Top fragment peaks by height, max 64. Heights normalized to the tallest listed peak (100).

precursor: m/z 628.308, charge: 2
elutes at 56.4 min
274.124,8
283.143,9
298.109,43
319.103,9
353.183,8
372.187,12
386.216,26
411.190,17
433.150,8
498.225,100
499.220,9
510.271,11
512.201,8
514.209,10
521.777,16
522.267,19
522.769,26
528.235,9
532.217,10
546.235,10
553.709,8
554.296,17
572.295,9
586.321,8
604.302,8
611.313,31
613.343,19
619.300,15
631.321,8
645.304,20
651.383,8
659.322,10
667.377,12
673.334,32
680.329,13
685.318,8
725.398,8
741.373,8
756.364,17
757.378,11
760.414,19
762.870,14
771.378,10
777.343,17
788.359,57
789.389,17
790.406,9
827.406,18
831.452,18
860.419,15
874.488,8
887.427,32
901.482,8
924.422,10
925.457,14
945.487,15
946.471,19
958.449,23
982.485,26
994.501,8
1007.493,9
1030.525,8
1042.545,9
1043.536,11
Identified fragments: 298.109 (y(2) +C(triox)K); 411.190 (y(3) +I); 498.225 (y(4) +S); 611.313 (y(5) +L); 925.457 (y(8) +SNL); 982.485 (y(9) +G); 274.124 (b(2) +VC(pam)); 532.217 (b(5) +GSN); 645.304 (b(6) +L); 514.209 (b(5)-18); 741.373 (b(7)-17); 827.406 (b(8)-18); 619.300 (precursor-18^2+); 372.187 (int. GSNL); 433.150 (int. C(pam)GSN)
Match: VC(pam)GSNLLSIC(triox)K
Match probability: 0.60
Alternative assignments: another sequence or form (prob. 0.40)
Neutral mass: 1254.601 Da

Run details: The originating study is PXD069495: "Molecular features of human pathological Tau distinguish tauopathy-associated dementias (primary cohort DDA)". The sample is from Homo sapiens. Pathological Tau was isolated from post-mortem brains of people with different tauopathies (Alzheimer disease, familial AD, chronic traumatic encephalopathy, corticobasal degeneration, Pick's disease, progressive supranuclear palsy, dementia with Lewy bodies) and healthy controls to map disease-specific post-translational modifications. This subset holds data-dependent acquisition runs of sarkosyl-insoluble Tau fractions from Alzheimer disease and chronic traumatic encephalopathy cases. Recorded for this sample: material: cerebral cortex; clinical group: chronic traumatic encephalopathy; extract: sarkosyl-insoluble fraction. Proteolysis: trypsin. Instrument = timsTOF Pro.